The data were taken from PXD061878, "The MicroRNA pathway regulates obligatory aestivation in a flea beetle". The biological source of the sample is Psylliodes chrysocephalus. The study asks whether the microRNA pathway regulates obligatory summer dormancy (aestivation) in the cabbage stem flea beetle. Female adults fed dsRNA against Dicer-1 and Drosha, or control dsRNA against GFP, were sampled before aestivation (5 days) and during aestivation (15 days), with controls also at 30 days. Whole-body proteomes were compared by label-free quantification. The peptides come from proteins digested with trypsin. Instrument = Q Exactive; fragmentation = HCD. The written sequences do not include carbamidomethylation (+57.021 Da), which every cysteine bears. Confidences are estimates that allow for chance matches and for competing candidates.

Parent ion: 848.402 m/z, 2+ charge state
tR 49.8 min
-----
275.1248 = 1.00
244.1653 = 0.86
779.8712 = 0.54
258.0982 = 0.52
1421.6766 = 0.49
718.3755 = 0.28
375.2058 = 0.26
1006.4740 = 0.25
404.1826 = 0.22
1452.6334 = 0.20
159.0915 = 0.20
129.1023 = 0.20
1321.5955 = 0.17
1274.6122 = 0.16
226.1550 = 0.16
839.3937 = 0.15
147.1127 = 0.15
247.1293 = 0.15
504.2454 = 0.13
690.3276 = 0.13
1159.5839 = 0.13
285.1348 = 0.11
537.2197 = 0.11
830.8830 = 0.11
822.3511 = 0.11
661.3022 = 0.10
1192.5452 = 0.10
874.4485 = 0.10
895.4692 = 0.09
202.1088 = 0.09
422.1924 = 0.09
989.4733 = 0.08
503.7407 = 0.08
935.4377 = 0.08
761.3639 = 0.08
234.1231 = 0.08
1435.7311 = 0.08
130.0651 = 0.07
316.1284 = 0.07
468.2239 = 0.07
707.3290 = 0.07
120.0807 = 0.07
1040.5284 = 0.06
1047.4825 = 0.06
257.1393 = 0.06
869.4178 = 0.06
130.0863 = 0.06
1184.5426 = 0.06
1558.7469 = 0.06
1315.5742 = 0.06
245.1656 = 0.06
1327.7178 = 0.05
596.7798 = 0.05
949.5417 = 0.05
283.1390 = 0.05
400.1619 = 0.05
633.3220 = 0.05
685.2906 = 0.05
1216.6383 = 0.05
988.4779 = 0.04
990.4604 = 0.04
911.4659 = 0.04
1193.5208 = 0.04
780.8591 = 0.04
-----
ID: HHFDGIDLAWEMPK, probability 0.99
Elemental formula: C78H110N20O21S; Bonds covered: 12 of 13; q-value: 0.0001; Species: Psylliodes chrysocephalus
Fragment matches: immonium F = 120.0807, y1-H2O = 129.1023, y1-NH3 = 130.0863, y1 = 147.1127, immonium W = 159.0915, y2-H2O = 226.1550, y2 = 244.1653, a2 = 247.1293, internal-HF-CO = 257.1393, b2 = 275.1248, internal-HF = 285.1348, internal-WE = 316.1284, y3 = 375.2058, internal-HFD = 400.1619, b3-H2O = 404.1826, b3 = 422.1924, b8++ = 468.2239, b9++ = 503.7407, y4 = 504.2454, b4 = 537.2197, b10++ = 596.7798, b11++ = 661.3022, y5 = 690.3276, b6 = 707.3290, y6 = 761.3639, y13++ = 779.8712, b7 = 822.3511, parent-H2O++ = 839.3937, y7 = 874.4485, b8 = 935.4377, y8 = 989.4733, b9 = 1006.4740, y10 = 1159.5839, b10 = 1192.5452, y11 = 1274.6122, b11 = 1321.5955, y12 = 1421.6766, b12 = 1452.6334, y13 = 1558.7469